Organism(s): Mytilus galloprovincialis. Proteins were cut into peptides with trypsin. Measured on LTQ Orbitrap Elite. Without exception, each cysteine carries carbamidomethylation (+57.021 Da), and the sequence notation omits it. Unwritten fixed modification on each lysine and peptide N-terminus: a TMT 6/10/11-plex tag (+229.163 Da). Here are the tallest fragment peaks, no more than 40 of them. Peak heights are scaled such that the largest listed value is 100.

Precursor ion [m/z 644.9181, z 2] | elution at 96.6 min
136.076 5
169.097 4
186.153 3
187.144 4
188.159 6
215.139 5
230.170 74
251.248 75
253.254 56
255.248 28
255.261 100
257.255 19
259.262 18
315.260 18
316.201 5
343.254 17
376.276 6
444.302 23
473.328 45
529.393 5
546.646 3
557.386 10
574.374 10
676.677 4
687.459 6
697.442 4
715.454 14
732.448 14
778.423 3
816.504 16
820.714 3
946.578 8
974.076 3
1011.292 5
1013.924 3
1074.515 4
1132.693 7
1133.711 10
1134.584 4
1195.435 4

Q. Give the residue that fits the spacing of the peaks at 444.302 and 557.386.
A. Gap of 113.084 observed, consistent with residue mass 113.084 for leucine or isoleucine (L/I).

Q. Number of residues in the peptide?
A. 8 residues long.

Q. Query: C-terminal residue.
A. K, lysine.

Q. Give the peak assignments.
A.
230.170,tag ion
473.328,y2
444.302,b2
315.260,a1
343.254,b1
816.504,b6
715.454,b5
732.448,y5
557.386,b3
574.374,y3
946.578,y7
687.459,a5
376.276,y1
529.393,a3
697.442,b5-H2O

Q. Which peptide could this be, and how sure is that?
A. LTISATPK - firm, 99%

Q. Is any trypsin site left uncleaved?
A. Missed sites: 0.